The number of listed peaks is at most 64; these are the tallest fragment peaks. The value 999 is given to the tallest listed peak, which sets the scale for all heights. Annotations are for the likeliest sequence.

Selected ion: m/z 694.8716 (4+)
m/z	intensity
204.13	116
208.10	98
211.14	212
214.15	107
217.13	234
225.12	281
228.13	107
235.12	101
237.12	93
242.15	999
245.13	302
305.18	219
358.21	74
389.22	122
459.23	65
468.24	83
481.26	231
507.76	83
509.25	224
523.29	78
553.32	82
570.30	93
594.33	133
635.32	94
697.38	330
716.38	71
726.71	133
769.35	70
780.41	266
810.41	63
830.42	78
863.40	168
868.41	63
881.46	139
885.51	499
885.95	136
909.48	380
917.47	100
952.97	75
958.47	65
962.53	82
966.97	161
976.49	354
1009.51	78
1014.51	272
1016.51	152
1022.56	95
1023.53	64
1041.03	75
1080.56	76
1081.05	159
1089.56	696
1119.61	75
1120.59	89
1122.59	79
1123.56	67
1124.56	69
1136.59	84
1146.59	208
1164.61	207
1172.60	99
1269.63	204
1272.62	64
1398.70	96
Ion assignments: y(4) = 523.29, y(5) = 594.33, y(6) = 780.41, y(7) = 917.47, y(7)^2 = 459.23, y(8) = 1014.51, y(8)^2 = 507.76, y(10) = 1172.60, y(11) = 1269.63, y(11)^2 = 635.32, y(18)^2 = 1041.03, y(19)^2 = 1089.56, y(19)^3 = 726.71, b(2) = 242.15, b(3) = 389.22, y(19)-18^2 = 1080.56, y(19)-17^2 = 1081.05, b(2)-17 = 225.12, a(2) = 214.15, internal FPL = 358.21, internal PTSQR = 570.30, internal PHWANY = 769.35
Sequence: LQFPLPTSQRPLEPGTPHWANYVK
Estimated probability: 99%
Runners-up: none found
Molecular formula: C130H194N34O34
Precursor mass error: +2.7 ppm
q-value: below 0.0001
Neutral mass: 2775.457 Da

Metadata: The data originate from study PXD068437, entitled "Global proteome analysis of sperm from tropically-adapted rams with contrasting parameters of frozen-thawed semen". The sample originates from Ovis aries. Sample details: strain: hair sheep. Protein digestion was performed with trypsin. Measurements were performed with Q Exactive Plus as the instrument.